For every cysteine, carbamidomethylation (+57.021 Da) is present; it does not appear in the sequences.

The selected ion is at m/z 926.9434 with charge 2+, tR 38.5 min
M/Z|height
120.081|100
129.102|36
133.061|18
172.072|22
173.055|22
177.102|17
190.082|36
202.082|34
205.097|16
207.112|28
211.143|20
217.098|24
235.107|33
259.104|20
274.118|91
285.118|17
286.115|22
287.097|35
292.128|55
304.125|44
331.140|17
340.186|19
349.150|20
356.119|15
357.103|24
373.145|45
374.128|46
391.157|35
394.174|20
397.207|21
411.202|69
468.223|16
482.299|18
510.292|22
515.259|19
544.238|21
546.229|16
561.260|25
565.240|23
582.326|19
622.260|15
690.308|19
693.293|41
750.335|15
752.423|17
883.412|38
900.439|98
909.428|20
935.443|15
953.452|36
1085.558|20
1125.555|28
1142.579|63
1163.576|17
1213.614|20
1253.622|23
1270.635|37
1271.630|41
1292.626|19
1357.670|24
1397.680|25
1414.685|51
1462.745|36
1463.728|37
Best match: FSGFGSGAGGKPLEGLSNGN
Match probability: 99%
Chemical formula: C80H121N23O28; Calculated monoisotopic mass: 1851.8751 Da; Source protein: Nuclear pore complex protein Nup50 (NUP50, Q9UKX7); Location: 73-92; Protein's organism: Homo sapiens
Labelled peaks: {"imm(F)": 120.081, "y1": 133.061, "y2-H2O": 172.072, "y2-NH3": 173.055, "int(GF-CO)": 177.102, "y2": 190.082, "int(SN)": 202.082, "int(GF)": 205.097, "a2": 207.112, "int(PL)": 211.143, "b2-H2O": 217.098, "b2": 235.107, "int(SNG)": 259.104, "b3-H2O": 274.118, "y3-H2O": 286.115, "y3-NH3": 287.097, "b3": 292.128, "y3": 304.125, "int(PLE)": 340.186, "int(SGFG)": 349.150, "y4-H2O": 373.145, "y4-NH3": 374.128, "y4": 391.157, "int(PLEG)": 397.207, "b11-H2O++": 468.223, "int(PLEGL)": 510.292, "y6-NH3": 544.238, "y6": 561.260, "b6-H2O": 565.240, "b7-H2O": 622.260, "y7": 690.308, "b8-H2O": 693.293, "y9-NH3": 883.412, "y9": 900.439, "b11-H2O": 935.443, "b11": 953.452, "y11": 1085.558, "y12-NH3": 1125.555, "y12": 1142.579, "b13": 1163.576, "y13": 1213.614, "y14-NH3": 1253.622, "y14": 1270.635, "y14 isotope": 1271.630, "b14": 1292.626, "y15": 1357.670, "y16": 1414.685, "b16": 1462.745}

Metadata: The sample analysed here came from Homo sapiens. MS/MS fragmentation: HCD.